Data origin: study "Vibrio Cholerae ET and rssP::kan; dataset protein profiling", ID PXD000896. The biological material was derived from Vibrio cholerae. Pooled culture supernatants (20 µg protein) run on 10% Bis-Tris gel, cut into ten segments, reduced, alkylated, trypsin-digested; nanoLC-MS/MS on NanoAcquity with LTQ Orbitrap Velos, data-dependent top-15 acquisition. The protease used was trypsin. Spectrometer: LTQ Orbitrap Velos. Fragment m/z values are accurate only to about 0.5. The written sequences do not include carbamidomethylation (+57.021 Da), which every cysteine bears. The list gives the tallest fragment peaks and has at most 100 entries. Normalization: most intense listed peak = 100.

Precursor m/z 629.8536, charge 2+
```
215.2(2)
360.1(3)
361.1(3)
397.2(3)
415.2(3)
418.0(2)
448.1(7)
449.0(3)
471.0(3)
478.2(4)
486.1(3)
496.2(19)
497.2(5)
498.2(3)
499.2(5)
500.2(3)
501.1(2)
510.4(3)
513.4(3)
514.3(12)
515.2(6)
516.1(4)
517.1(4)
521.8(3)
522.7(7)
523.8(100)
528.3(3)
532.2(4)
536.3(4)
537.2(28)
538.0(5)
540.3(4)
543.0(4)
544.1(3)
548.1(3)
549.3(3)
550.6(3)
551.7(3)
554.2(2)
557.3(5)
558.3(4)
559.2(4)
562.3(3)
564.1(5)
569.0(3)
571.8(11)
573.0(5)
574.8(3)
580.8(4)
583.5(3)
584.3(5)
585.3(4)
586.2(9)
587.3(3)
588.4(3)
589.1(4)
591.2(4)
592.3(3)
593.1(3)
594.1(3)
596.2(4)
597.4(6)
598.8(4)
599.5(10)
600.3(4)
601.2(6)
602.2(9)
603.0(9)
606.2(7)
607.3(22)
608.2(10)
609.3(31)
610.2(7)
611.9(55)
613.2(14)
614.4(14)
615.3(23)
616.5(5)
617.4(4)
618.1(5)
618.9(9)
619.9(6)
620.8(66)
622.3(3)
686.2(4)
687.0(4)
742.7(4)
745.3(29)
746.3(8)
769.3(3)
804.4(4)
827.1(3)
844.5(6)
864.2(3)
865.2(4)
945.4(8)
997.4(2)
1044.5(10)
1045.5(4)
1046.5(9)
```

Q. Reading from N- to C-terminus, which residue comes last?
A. Arginine, symbol R.

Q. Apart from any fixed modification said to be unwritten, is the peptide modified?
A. Nope.

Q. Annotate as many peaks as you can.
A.
215.2 → b2
361.1 → y3
397.2 → b4-H2O
415.2 → b4
448.1 → y4
449.0 → y4 M+1
496.2 → b5-H2O
497.2 → b5-H2O M+1
514.3 → b5
609.3 → b6-H2O
610.2 → b6-H2O M+1
614.4 → y6-H2O
615.3 → y6-NH3
620.8 → prec-H2O(2+)
745.3 → y7
746.3 → y7 M+1
844.5 → y8
945.4 → y9
1044.5 → y10
1045.5 → y10 M+1

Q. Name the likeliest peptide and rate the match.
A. TIVTVLPSSGER
ID confidence: 99%

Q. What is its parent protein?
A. Cysteine synthase (cysK, A0A656AS82), residues 300 to 311; it is shared, with other genes numbering 1.

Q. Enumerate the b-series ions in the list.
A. b2, b4 and b5.

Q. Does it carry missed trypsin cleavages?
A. None present.

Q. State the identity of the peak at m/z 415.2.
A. m/z 415.2, ion b4, the first 4 residues (TIVT), charge 1+.